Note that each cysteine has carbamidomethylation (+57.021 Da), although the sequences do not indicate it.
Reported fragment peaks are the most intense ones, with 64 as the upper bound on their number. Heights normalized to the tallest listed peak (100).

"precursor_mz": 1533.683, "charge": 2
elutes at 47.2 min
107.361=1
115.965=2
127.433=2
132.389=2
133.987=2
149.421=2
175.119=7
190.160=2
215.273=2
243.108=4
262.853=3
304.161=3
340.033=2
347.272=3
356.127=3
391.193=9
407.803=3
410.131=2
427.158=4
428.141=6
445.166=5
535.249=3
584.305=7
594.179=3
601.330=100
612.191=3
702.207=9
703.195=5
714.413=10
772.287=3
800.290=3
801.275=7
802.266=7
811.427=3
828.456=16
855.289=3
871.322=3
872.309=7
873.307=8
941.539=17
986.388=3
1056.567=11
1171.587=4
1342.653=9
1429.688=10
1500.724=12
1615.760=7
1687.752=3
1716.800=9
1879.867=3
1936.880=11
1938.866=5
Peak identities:
y1+ 175.119
b2+ 243.108
y2+ 304.161
y3+ 391.193
b4-H2O+ 427.158
b4-NH3+ 428.141
b4+ 445.166
y5-NH3+ 584.305
y5+ 601.330
b6-H2O+ 702.207
b6-NH3+ 703.195
y6+ 714.413
b7-H2O+ 801.275
b7-NH3+ 802.266
y7-NH3+ 811.427
y7+ 828.456
b8-NH3+ 873.307
y8+ 941.539
b9-NH3+ 986.388
y9+ 1056.567
First choice: QNSDCDVAIQGYTDASGNNDINIPLSER [fairly high, 90%]
Modifications: only the fixed ones
Molecular formula: C124H196N38O51S
Calculated monoisotopic mass: 3065.3632 Da
Explained intensity: 65%
Bond coverage: 10 of 27
Precursor neutral mass: 3065.351 Da
Order taken from the database: Q1-N2, S3-D4, C5-N19, P24-L25

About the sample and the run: The origin of the sample is Prevotella intermedia ATCC 25611 = DSM 20706. Conditions of this sample: strain: ATCC 25611. Digestion protease: trypsin. The instrument used was Orbitrap Fusion Lumos.